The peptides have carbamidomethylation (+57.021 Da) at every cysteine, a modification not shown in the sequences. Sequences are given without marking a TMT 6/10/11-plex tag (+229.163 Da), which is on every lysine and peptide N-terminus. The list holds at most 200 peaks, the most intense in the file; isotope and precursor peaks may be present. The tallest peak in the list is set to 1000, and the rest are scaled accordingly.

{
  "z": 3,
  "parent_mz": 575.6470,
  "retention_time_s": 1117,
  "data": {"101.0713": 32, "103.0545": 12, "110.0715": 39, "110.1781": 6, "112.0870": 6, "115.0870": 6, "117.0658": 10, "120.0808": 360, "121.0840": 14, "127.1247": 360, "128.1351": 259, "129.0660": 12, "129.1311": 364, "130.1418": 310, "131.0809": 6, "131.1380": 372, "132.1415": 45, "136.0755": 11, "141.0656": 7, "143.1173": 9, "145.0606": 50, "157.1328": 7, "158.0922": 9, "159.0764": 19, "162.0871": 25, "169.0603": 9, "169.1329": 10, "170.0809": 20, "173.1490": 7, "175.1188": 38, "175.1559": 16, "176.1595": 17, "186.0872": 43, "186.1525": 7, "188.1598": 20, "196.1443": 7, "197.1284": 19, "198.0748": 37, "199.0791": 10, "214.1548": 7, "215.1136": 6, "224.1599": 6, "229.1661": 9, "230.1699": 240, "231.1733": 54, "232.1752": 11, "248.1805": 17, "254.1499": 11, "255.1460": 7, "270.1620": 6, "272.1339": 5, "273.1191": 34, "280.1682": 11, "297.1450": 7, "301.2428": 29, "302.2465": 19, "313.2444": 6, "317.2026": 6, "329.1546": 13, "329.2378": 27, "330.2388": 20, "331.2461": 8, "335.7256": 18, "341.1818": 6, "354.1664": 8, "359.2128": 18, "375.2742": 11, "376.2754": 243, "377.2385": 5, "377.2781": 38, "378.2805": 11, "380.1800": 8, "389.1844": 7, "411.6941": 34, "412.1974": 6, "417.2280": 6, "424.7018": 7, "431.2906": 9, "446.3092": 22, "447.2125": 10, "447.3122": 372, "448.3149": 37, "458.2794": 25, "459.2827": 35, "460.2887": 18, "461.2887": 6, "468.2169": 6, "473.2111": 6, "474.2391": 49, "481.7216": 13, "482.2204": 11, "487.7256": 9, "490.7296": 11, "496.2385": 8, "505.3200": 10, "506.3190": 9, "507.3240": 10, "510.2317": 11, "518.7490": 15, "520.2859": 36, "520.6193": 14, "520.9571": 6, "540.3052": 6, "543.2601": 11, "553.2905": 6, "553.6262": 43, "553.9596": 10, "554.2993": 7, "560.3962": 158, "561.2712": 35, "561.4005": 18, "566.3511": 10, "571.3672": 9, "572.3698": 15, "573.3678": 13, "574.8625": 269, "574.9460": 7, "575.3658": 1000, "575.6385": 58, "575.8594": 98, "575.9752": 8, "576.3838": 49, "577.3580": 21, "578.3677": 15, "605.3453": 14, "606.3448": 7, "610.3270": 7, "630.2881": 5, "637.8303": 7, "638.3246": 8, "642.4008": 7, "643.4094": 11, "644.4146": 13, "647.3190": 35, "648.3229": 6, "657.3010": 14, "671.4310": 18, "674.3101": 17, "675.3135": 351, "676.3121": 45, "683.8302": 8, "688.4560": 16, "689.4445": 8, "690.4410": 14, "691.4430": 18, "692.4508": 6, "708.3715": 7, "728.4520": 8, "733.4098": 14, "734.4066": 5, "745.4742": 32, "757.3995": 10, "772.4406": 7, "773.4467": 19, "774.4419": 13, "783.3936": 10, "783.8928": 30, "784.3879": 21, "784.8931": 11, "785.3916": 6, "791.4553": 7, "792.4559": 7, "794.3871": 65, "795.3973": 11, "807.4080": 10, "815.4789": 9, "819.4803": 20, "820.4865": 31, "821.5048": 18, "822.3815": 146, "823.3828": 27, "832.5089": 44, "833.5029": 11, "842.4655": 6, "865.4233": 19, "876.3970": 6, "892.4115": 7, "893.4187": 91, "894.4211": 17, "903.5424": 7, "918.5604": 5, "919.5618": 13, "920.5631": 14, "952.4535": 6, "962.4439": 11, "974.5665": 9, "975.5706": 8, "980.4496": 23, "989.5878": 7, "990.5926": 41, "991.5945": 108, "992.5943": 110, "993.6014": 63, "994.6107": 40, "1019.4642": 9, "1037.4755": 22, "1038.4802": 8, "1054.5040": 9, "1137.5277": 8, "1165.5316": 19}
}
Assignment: EDSNFASGQLAK (confidence 99%)
Precursor mass error: +2.6 ppm | Share of listed intensity explained: 57% | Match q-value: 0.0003 | Protein match: DIS3-like exonuclease 2 (DIS3L2, A0A8V0Z2M1) | Organism: Gallus gallus | Measured neutral mass: 1723.919 Da | Stretches of unproven order: none
Fragment annotation: imm. Q (101.0713) | internal SG-CO (117.0658) | imm. F (120.0808) | imm. F isotope (121.0840) | tag reporter (127.1247) | tag reporter (128.1351) | tag reporter (129.1311) | tag reporter (130.1418) | internal AS-CO (131.0809) | tag reporter (131.1380) | tag reporter isotope (132.1415) | internal AS-H2O (141.0656) | internal SG (145.0606) | internal GQ-CO (158.0922) | internal AS (159.0764) | internal GQ (186.0872) | y2^2+ (224.1599) | cleaved tag (230.1699) | cleaved tag isotope (231.1733) | cleaved tag 2nd isotope (232.1752) | internal SGQ (273.1191) | b1 (359.2128) | y1 (376.2754) | y1 isotope (377.2781) | y1 2nd isotope (378.2805) | y2 (447.3122) | y2 isotope (448.3149) | b2 (474.2391) | b3-H2O (543.2601) | y3 (560.3962) | b3 (561.2712) | y3 isotope (561.4005) | a4 (647.3190) | a4 isotope (648.3229) | b4-H2O (657.3010) | y4-NH3 (671.4310) | b4 (675.3135) | b4 isotope (676.3121) | y4 (688.4560) | y5-NH3 (728.4520) | y5 (745.4742) | a5 (794.3871) | a5 isotope (795.3973) | y6-NH3 (815.4789) | b5 (822.3815) | b5 isotope (823.3828) | y6 (832.5089) | a6 (865.4233) | b6-NH3 (876.3970) | b6 (893.4187) | b6 isotope (894.4211) | y7 (903.5424) | a7 (952.4535) | b7-H2O (962.4439) | b7 (980.4496) | b8-H2O (1019.4642) | b8 (1037.4755) | b8 isotope (1038.4802) | b9 (1165.5316)

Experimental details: The biological source of the sample is Gallus gallus. The sample: strain: specific-pathogen-free chicken; material: bursa of Fabricius; fraction: 8. Digestion was done with trypsin. For these measurements the instrument was Q Exactive Plus and fragmentation was done by HCD.